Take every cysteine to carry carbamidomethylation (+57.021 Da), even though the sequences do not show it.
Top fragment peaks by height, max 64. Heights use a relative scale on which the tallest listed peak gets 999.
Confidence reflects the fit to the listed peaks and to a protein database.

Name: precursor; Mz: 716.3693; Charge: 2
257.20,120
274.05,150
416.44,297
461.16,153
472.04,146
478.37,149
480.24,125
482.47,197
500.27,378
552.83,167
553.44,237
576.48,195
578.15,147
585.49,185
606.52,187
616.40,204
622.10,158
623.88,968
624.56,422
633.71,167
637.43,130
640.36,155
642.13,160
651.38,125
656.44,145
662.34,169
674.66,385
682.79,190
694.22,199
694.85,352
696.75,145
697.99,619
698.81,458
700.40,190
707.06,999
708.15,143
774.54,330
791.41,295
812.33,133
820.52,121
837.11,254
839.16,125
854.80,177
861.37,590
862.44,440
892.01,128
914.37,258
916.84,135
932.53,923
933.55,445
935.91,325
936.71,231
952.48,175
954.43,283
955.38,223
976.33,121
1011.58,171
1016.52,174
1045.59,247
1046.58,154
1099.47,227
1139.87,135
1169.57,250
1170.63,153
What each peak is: y4 416.44, y6 +IS 616.40, y8 +GT 774.54, y9 +S 861.37, y10 +A 932.53, y11 +L 1045.59, y13^2 +DL 637.43, b3 +TGD 274.05, b5 +LL 500.27, b11 1016.52, y7-17 700.40, b6-18 553.44, b7-18 640.36, precursor-18^2 707.06, y10+i 933.55, y11+i 1046.58
Sequence: TGDLLASGTISGPDK
P(correct): 0.99
Chemical formula: C60H102N16O24 | Monoisotopic mass: 1430.7253 Da | Precursor error: -0.9 ppm | Matched intensity: 34% | Bonds covered: 8 of 14 | Protein: Fumarylacetoacetase (KP509_15G055500, A0A8T2T830) | Residues the ladder does not order: T1-G2, G8-T9, I10-S11, G12-K15

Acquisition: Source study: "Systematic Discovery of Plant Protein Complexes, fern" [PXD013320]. The sample was sourced from Ceratopteris richardii. The protease used was trypsin. Run on Orbitrap Fusion. Low-resolution MS/MS; allow 0.5 m/z on fragment masses.